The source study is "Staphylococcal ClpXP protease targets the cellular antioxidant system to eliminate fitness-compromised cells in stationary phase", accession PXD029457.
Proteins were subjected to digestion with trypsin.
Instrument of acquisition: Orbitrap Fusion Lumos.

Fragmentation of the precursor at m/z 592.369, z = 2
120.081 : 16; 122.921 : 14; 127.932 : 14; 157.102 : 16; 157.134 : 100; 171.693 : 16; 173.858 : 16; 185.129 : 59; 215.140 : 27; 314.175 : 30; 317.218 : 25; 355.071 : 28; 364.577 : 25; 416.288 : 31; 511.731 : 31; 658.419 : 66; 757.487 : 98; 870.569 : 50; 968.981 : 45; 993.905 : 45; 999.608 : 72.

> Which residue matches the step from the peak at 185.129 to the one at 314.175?
The gap equals 129.046 and corresponds to glutamate (E), which has a residue mass of 129.043.

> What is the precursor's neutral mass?
By the relation M = (m/z − 1.00728) × 2, M is 1182.723 Da.

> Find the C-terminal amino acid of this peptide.
K, lysine.

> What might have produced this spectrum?
ALELVELVGLK
Chance of being right: 0.99
Could also be: none

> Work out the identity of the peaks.
  157.134 a2
  185.129 b2
  314.175 b3
  317.218 y3
  416.288 y4
  658.419 y6
  757.487 y7
  870.569 y8
  999.608 y9

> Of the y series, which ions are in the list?
y3, y4, y6, y7, y8 and y9.

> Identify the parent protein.
Methionine import ATP-binding protein MetN 2 (metN2, Q99VG8), residues 121 to 131.

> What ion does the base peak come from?
The peak at m/z 157.134 comes from a2, that is, the first 2 residues (AL), charge 1+, minus CO.